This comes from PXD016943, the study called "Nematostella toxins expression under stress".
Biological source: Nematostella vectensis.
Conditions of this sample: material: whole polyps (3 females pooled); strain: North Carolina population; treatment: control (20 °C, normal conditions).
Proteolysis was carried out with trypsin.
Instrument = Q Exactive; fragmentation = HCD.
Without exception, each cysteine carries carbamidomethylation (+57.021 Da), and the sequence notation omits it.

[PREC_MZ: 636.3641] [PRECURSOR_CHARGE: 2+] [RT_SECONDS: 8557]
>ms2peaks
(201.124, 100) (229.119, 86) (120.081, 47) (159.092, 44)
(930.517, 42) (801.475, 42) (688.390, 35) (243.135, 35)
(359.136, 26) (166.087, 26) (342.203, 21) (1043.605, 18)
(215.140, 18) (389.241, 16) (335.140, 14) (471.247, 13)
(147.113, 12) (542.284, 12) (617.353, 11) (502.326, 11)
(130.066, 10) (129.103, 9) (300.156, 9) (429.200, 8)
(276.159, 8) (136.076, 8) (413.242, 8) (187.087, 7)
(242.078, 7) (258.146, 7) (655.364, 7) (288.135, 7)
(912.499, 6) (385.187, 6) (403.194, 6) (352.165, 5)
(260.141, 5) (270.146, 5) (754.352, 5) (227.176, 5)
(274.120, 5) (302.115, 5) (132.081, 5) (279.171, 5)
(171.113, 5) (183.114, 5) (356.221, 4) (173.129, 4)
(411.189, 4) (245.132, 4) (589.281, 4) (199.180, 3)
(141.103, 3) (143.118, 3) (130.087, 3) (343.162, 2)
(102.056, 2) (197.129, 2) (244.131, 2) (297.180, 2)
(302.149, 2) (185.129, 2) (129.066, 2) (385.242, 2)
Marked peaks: 147.11 [y1 +K]; 276.16 [y2 +E]; 389.24 [y3 +L]; 502.33 [y4 +I]; 617.35 [y5 +D]; 688.39 [y6 +A]; 801.48 [y7 +I]; 930.52 [y8 +E]; 1043.61 [y9 +L]; 229.12 [b2 +DL]; 342.20 [b3 +L]; 471.25 [b4 +E]; 655.36 [b6 +IA]; 129.10 [y1-H2O]; 130.09 [y1-NH3]; 258.15 [y2-H2O]; 201.12 [a2]; 185.13 [internal IA]; 199.18 [internal LL-CO]; 215.14 [internal LE-CO]; 227.18 [internal LL]; 243.14 [internal LE]; 300.16 [internal IAD]; 356.22 [internal LLE]; 413.24 [internal IADI]; 429.20 [internal EIAD]; 102.06 [Imm-E]
Ranking: {"DLLEIADILEK": 0.99}
Elemental formula: C57H98N12O20
Mass error: +9.1 ppm
Bonds covered: 9 of 10
From protein: GrpE protein homolog (NEMVEDRAFT_v1g179966, A7RMW1)
Location: 127-137
Organism: Nematostella vectensis
Residues whose order the peaks leave open: D1-L2